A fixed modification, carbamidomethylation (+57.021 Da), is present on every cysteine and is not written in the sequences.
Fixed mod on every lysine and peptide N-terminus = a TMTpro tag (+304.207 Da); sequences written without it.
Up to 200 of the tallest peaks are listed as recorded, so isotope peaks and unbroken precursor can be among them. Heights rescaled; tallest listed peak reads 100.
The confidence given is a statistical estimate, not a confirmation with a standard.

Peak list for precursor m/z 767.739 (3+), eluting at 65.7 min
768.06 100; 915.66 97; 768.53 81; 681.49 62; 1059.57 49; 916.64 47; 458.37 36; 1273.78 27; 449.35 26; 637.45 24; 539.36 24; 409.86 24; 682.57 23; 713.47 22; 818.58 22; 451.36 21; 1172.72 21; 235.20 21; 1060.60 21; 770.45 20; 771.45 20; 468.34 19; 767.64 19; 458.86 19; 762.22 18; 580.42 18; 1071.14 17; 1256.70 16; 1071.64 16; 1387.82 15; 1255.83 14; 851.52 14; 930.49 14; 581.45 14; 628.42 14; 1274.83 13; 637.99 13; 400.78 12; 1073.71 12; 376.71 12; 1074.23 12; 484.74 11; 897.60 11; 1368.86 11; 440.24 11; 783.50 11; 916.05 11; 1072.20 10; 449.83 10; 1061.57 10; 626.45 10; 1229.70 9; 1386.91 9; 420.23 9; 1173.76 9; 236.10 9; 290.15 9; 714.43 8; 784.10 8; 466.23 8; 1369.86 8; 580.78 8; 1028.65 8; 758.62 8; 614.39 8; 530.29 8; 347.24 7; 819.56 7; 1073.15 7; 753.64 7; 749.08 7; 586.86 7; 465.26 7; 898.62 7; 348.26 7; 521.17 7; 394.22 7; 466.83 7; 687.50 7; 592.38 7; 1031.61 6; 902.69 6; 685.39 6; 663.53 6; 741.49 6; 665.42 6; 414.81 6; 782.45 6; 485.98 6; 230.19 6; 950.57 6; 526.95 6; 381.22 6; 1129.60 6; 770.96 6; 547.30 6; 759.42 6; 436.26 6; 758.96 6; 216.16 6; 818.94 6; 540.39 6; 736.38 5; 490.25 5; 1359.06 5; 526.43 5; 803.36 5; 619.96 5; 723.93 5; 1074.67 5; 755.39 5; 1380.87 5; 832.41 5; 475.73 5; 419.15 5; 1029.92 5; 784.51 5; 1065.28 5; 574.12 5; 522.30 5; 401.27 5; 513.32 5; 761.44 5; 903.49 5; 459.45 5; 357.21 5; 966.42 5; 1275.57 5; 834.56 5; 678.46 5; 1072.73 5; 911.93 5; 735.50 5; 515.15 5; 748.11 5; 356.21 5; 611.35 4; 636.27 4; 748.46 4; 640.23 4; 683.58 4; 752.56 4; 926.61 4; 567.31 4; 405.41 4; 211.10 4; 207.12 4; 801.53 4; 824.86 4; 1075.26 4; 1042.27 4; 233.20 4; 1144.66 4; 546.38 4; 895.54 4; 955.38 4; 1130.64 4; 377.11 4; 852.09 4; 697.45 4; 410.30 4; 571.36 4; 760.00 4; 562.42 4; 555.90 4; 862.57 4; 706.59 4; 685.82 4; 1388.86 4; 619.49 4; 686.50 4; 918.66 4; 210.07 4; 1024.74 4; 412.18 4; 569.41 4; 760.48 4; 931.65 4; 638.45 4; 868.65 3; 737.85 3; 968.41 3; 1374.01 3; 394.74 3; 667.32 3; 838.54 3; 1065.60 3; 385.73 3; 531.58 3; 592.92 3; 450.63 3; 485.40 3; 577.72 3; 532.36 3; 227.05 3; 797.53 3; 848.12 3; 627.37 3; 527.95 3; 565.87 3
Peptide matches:
  YASSGCEITLPHTEK - very strong
Modified residues: only the fixed ones
Molecular formula: C88[13C]14H163N21[15N]4O32S
Monoisotopic mass: 2300.1968 Da
Intensity explained: 33%
Source protein: E3 ubiquitin-protein ligase SIAH1 (SIAH1, Q8IUQ4)
Protein positions: 100-114
Protein's organism: Homo sapiens
Neutral mass: 2300.195 Da
Stretches of unproven order: none
Assigned peaks: 451.36 y1; 580.42 y2; 681.49 y3; 818.58 y4; 409.86 y4++; 915.66 y5; 1028.65 y6; 468.34 b1; 539.36 b2; 626.45 b3; 713.47 b4; 770.45 b5; 930.49 b6; 1059.57 b7; 1172.72 b8; 1273.78 b9; 637.45 b9++; 1386.91 b10; 897.60 y5-H2O; 628.42 b9-H2O++; 458.37 y5++ or y9+++; 540.39 b2 M+1; 627.37 b3 M+1; 682.57 y3 M+1; 714.43 b4 M+1; 931.65 b6 M+1; 1060.60 b7 M+1; 1173.76 b8 M+1; 1274.83 b9 M+1

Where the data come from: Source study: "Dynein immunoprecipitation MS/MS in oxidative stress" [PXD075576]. The sample analysed here came from Homo sapiens. The digesting enzyme was trypsin. Mass spectrometer: Orbitrap Eclipse. Fragmentation method: HCD. Fragment m/z values are accurate only to about 0.5.